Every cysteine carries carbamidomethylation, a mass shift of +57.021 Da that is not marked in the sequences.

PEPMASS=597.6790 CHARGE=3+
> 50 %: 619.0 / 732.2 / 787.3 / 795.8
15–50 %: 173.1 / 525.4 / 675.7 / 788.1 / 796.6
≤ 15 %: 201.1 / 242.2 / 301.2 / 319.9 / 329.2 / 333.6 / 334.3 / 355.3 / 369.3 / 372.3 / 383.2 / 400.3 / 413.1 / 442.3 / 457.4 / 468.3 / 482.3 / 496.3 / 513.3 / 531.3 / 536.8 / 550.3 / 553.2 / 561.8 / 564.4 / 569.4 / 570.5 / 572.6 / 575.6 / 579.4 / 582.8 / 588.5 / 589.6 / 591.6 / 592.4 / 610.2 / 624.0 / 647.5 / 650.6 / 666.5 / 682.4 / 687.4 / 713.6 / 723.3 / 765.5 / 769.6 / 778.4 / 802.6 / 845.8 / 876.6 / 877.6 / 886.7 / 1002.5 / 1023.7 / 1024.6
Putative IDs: {"TVQIIPHVTDDIKRR": "99%"}
Monoisotopic mass: 1790.0163 Da; Matched intensity: 47%; Cleavages seen: 6 of 14; Measured neutral mass: 1790.015 Da
Peaks accounted for:
173.1,a2
201.1,b2
301.2,a3
329.2,b3
619.0,y10++
675.7,y11++
687.4,y5
732.2,y12++
795.8,y13++
1002.5,y8

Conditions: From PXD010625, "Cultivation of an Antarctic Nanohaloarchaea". The sample: run type: fraction series; organism: Candidatus Nanohaloarchaeum antarcticus with Halorubrum lacusprofundi (enrichment co-culture); material: cells (whole cell protein extract); extract: SDS-PAGE gel slice, in-gel trypsin digest; fraction: gel slice 52-95 kDa. The protease used was trypsin. The peptides were measured on Orbitrap Fusion Lumos. Expect fragment mass errors of up to 0.5 m/z.